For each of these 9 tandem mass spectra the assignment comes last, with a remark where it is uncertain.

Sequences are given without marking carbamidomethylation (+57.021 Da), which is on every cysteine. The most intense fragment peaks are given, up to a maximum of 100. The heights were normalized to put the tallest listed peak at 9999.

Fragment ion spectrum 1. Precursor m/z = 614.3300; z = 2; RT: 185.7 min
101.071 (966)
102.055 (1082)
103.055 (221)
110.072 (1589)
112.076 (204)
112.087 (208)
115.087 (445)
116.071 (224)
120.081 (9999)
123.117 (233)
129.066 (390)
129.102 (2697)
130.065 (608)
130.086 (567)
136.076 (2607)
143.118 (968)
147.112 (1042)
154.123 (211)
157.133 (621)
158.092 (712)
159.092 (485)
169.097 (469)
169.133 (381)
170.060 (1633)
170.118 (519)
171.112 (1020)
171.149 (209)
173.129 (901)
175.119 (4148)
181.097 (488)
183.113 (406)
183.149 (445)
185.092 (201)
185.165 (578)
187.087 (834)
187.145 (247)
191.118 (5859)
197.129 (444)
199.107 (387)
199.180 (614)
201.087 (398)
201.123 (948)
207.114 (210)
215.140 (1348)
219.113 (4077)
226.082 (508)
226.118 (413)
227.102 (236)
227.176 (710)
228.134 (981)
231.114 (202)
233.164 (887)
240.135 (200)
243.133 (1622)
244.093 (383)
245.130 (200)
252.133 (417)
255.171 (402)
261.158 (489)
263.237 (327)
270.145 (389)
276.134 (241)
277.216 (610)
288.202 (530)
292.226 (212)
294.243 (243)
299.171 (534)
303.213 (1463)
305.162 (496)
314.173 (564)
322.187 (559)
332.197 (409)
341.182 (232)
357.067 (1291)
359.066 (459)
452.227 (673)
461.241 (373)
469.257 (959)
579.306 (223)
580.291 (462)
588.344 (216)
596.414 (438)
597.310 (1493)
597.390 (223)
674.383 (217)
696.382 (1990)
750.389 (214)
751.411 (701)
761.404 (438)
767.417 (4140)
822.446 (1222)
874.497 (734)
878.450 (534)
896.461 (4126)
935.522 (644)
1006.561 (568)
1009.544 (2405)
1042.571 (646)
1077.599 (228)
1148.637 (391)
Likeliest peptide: AFLEAVQFFR
Reliability: 0.99
Marked peaks:
mz,ion
101.07,Q immonium
102.06,E immonium
112.09,R-NH3 immonium
120.08,F immonium
143.12,internal-AV-CO
158.09,y(1)-NH3
171.11,internal-AV
175.12,y(1)
191.12,a(2)
201.09,internal-EA
215.14,internal-LE-CO
219.11,b(2)
228.13,internal-VQ
233.16,internal-FL-CO
243.13,internal-LE
261.16,internal-FL
276.13,internal-QF
299.17,internal-AVQ
305.16,y(2)-NH3
314.17,internal-LEA
322.19,y(2)
332.20,b(3)
452.23,y(3)-NH3
461.24,b(4)
469.26,y(3)
579.31,y(4)-H2O
580.29,y(4)-NH3
597.31,y(4)
696.38,y(5)
750.39,y(6)-NH3
767.42,y(6)
878.45,y(7)-H2O
896.46,y(7)
1009.54,y(8)

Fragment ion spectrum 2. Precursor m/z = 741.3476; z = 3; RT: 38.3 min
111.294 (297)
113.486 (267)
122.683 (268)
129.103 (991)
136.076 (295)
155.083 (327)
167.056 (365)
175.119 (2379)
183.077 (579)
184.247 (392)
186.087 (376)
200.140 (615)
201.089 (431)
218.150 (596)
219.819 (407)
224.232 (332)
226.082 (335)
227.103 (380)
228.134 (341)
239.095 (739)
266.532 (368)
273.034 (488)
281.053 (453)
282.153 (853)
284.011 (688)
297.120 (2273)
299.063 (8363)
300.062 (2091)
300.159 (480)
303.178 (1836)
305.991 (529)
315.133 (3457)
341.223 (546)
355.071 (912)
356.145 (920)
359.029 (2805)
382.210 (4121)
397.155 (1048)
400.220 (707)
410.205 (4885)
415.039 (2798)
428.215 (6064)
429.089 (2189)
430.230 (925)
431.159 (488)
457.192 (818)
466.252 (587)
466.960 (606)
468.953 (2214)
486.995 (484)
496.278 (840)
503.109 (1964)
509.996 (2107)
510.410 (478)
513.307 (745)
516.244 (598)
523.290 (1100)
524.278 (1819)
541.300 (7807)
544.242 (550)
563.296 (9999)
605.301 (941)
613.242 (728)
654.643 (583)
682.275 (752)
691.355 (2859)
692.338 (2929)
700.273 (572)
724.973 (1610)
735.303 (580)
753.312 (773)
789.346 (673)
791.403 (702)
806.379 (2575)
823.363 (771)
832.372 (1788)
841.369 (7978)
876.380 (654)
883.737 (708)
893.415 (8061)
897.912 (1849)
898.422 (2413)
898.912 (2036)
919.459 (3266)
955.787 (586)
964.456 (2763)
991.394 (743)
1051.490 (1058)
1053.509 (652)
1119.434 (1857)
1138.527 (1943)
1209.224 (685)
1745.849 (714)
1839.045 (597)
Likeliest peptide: EANILPEETSSSASDQPYQR
Reliability: 0.99
Marked peaks:
mz,ion
136.08,Y immonium
175.12,y(1)
183.08,b(2)-H2O
186.09,internal-AN
200.14,internal-NI-CO
201.09,b(2)
227.10,internal-PE
228.13,internal-NI
282.15,y(4)^2
297.12,b(3)-H2O
303.18,y(2)
315.13,b(3)
356.15,internal-PEE
400.22,a(4)
410.21,b(4)-H2O
428.22,b(4)
457.19,internal-PEET
513.31,a(5)
523.29,b(5)-H2O
524.28,b(5)-NH3
541.30,b(5)
563.30,y(4)
691.36,y(5)
789.35,y(6)-NH3
806.38,y(6)
832.37,y(15)-H2O^2
841.37,y(15)^2
876.38,y(7)-NH3
893.42,y(7)
897.91,y(16)^2
898.42,y(16)^2 13C
964.46,y(8)
1051.49,y(9)
1138.53,y(10)

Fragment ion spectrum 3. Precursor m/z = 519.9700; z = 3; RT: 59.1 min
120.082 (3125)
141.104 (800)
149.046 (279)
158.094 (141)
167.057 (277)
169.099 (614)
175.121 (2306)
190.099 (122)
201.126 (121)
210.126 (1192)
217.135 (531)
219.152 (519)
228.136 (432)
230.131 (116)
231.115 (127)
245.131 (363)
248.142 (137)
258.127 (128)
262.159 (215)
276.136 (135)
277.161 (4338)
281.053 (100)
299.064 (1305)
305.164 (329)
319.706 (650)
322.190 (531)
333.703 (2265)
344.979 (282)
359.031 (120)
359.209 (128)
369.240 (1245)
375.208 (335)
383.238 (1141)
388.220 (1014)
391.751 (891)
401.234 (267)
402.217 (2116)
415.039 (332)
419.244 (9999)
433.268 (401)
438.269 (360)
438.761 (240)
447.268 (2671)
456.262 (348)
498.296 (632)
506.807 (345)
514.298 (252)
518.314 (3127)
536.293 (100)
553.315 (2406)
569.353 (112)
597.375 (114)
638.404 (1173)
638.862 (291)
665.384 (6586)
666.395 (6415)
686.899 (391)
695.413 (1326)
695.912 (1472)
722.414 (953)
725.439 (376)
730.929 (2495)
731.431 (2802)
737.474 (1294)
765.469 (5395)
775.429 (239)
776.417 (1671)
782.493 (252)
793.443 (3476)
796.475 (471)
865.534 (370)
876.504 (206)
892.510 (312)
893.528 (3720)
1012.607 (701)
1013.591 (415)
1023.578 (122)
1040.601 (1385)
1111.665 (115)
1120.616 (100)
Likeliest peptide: PALRDIVQFVPFR
Reliability: 0.99
Marked peaks:
mz,ion
120.08,F immonium
141.10,a(2)
158.09,y(1)-NH3
169.10,b(2)
175.12,y(1)
210.13,y(3)^2
217.14,internal-PF-CO
228.14,internal-VQ
245.13,internal-PF
248.14,internal-QF-CO
276.14,internal-QF
277.16,b(5)^2
305.16,y(2)-NH3
322.19,y(2)
333.70,b(6)^2
375.21,internal-VQF
383.24,b(7)^2
401.23,y(3)-H2O
402.22,y(3)-NH3
419.24,y(3)
447.27,b(8)^2
456.26,internal-ALRD
514.30,parent-NH3^3
518.31,y(4)
536.29,b(5)-NH3
553.32,b(5)
638.40,a(6)
638.86,y(10)^2
665.38,y(5)
666.40,b(6)
686.90,y(11)-NH3^2
695.41,y(11)^2
695.91,y(11)^2 13C
722.41,y(12)-NH3^2
730.93,y(12)^2
731.43,y(12)^2 13C
737.47,a(7)
765.47,b(7)
776.42,y(6)-NH3
793.44,y(6)
865.53,a(8)
876.50,b(8)-NH3
892.51,y(7)
893.53,b(8)
1012.61,a(9)
1023.58,b(9)-NH3
1040.60,b(9)
1120.62,y(9)

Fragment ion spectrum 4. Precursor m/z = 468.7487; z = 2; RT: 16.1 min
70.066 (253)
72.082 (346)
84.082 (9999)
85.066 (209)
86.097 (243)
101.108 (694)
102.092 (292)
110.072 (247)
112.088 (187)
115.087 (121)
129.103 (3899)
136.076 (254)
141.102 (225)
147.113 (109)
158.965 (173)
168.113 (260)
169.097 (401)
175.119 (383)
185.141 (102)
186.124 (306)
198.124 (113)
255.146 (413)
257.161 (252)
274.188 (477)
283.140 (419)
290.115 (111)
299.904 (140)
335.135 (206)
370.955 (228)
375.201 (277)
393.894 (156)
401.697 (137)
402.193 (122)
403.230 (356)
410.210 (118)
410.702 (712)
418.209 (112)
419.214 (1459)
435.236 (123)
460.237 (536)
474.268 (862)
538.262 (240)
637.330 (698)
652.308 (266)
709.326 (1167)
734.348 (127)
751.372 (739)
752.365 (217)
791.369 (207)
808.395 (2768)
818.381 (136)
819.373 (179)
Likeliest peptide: KGNYAERV
Reliability: 0.99
Marked peaks:
mz,ion
72.08,V immonium
84.08,K-NH3 immonium
101.11,a(1)
112.09,R-NH3 immonium
136.08,Y immonium
168.11,b(2)-H2O
169.10,b(2)-NH3
186.12,b(2)
257.16,y(2)-NH3
274.19,y(2)
283.14,b(3)-NH3
335.14,internal-GNY
401.70,b(7)-NH3^2
403.23,y(3)
410.21,b(7)^2
460.24,parent-NH3^2
474.27,y(4)
637.33,y(5)
734.35,y(6)-NH3
751.37,y(6)
791.37,y(7)-NH3
808.40,y(7)

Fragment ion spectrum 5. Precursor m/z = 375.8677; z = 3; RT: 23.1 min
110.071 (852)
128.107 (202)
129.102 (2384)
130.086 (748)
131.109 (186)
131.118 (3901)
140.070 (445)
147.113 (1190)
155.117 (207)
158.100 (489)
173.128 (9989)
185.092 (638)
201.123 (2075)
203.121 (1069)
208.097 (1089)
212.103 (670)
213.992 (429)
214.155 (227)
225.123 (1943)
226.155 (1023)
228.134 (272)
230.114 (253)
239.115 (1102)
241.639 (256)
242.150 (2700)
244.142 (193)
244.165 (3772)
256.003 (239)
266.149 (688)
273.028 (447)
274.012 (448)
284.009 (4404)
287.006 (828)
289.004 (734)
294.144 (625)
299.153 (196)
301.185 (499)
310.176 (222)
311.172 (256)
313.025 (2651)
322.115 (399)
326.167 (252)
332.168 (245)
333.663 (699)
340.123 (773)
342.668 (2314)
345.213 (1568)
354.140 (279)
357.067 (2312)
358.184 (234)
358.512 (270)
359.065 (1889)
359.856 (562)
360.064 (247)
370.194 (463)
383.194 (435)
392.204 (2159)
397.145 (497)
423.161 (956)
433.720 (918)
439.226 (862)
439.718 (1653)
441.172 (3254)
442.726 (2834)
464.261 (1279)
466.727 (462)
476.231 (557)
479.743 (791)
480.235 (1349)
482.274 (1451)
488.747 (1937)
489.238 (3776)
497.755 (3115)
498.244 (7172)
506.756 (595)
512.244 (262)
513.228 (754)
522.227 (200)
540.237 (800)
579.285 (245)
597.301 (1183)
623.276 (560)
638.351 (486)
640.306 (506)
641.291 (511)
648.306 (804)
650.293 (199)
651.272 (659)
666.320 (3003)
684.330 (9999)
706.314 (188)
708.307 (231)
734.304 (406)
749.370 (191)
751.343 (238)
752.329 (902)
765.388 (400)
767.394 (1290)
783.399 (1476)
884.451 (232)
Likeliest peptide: LQTVSDHTPK
Reliability: 0.99
Marked peaks:
mz,ion
110.07,H immonium
129.10,y(1)-H2O
130.09,y(1)-NH3
147.11,y(1)
173.13,internal-TV-CO
201.12,internal-TV
212.10,internal-QT-H2O
214.16,a(2)
225.12,b(2)-NH3
226.16,y(2)-H2O
230.11,internal-QT
239.12,internal-HT
241.64,y(4)^2
242.15,b(2)
244.17,y(2)
299.15,y(5)^2
322.12,internal-SDH-H2O
326.17,b(3)-NH3
333.66,y(6)-H2O^2
340.12,internal-SDH
342.67,y(6)^2
345.21,y(3)
354.14,internal-DHT
370.19,parent-NH3^3
383.19,y(7)-H2O^2
392.20,y(7)^2
433.72,y(8)-H2O^2
441.17,internal-SDHT
442.73,y(8)^2
464.26,y(4)-H2O
482.27,y(4)
497.76,y(9)-H2O^2
498.24,y(9)-NH3^2
506.76,y(9)^2
579.29,y(5)-H2O
597.30,y(5)
666.32,y(6)-H2O
684.33,y(6)
765.39,y(7)-H2O
783.40,y(7)
884.45,y(8)

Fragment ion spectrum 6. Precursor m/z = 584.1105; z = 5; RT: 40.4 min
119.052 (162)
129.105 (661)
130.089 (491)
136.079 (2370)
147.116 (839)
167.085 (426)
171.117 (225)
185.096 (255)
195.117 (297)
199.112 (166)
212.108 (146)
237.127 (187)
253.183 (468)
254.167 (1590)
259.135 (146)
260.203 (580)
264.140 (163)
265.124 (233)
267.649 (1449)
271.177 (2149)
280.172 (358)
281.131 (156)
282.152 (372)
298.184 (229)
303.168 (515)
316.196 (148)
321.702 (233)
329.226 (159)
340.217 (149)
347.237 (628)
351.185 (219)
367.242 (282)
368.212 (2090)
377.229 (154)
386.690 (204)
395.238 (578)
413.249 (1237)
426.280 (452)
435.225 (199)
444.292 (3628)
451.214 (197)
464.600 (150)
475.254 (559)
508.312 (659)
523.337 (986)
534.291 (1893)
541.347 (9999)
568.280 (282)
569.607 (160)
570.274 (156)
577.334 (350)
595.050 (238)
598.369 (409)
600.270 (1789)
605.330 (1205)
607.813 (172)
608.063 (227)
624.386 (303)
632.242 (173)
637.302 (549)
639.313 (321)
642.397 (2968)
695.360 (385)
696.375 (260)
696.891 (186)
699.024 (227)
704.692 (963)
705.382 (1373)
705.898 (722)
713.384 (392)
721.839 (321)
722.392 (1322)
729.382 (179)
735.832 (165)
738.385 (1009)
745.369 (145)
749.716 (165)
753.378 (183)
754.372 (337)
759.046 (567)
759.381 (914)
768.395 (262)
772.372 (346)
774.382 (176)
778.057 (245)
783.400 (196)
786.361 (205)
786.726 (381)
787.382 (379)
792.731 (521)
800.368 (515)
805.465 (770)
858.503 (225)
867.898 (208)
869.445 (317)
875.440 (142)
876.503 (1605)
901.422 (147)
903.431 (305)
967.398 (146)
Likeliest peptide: QRASGEGHHLKSKRPNPCAYTPPSLK
Reliability: 0.60
Marked peaks:
mz,ion
704.69,b(19)^3
759.05,b(20)^3
759.38,b(20)^3 13C
792.73,b(21)^3

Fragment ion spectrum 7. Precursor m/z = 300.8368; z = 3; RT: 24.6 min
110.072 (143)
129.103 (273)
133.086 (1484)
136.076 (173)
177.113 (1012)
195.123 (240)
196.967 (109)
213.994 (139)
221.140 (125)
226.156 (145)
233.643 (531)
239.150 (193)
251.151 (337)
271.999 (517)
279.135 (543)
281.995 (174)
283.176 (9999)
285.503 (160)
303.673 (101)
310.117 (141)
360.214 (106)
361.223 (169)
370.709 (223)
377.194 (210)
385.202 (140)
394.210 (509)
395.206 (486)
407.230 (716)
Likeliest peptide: IHSGVKPY
Reliability: 0.99
Marked peaks:
mz,ion
110.07,H immonium
136.08,Y immonium
251.15,b(2)
279.14,y(2)
360.21,b(7)^2
377.19,b(4)-H2O
385.20,y(7)-H2O^2
394.21,y(7)^2
395.21,b(4)
407.23,y(3)

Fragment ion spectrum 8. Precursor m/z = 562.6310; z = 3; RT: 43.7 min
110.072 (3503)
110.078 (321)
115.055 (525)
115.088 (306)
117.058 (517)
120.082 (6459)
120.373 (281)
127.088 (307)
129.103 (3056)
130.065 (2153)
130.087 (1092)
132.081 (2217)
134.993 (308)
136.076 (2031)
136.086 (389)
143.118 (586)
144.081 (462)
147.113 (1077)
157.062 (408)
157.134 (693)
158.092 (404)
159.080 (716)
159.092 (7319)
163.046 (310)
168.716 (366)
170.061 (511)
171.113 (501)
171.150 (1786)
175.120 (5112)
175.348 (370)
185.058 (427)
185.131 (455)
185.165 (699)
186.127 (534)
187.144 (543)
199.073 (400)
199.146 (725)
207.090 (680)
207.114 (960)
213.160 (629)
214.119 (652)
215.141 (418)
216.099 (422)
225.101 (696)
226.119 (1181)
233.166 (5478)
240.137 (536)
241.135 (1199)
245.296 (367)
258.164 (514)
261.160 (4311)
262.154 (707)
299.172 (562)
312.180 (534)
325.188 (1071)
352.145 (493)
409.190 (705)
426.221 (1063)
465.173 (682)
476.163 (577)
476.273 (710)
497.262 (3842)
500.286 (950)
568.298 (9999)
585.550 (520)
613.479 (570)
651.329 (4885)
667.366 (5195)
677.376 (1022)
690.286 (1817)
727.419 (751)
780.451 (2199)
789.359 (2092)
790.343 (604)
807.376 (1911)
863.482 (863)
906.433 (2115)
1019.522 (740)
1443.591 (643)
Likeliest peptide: EESHPQVVLVAANHR
Reliability: 0.99
Marked peaks:
mz,ion
110.07,H immonium
158.09,y(1)-NH3
175.12,y(1)
312.18,y(2)
325.19,internal-PQV
426.22,y(3)
465.17,b(4)-H2O
497.26,y(4)
568.30,y(5)
667.37,y(6)
690.29,b(6)-H2O
780.45,y(7)
789.36,b(7)-H2O
790.34,b(7)-NH3
906.43,b(8)
1019.52,b(9)

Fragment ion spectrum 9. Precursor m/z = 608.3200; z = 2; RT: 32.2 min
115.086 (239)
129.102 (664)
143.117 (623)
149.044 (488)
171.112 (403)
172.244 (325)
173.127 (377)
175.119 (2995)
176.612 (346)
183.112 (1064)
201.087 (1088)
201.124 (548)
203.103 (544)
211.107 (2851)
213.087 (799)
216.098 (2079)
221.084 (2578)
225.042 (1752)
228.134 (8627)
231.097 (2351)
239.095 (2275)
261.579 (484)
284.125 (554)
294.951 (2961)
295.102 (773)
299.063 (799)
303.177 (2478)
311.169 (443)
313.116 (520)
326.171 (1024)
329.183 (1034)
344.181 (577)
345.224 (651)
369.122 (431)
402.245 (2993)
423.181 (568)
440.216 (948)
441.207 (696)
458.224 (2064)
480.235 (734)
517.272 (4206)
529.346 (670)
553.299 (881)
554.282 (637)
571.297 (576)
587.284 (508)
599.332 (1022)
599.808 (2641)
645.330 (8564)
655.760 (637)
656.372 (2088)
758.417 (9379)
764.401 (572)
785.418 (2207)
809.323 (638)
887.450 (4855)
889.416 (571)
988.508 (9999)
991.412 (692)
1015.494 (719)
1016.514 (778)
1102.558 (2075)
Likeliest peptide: INTELQDVQR
Reliability: 0.99
Marked peaks:
mz,ion
175.12,y(1)
203.10,internal-TE-CO
211.11,b(2)-NH3
213.09,internal-TE-H2O
216.10,internal-NT
228.13,b(2)
231.10,internal-TE
303.18,y(2)
311.17,b(3)-H2O
326.17,internal-TEL-H2O
329.18,b(3)
344.18,internal-TEL
402.25,y(3)
440.22,b(4)-H2O
458.22,b(4)
517.27,y(4)
553.30,b(5)-H2O
554.28,b(5)-NH3
599.81,parent-NH3^2
645.33,y(5)
758.42,y(6)
887.45,y(7)
988.51,y(8)

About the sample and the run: Derived from Homo sapiens. Fragmentation method: HCD.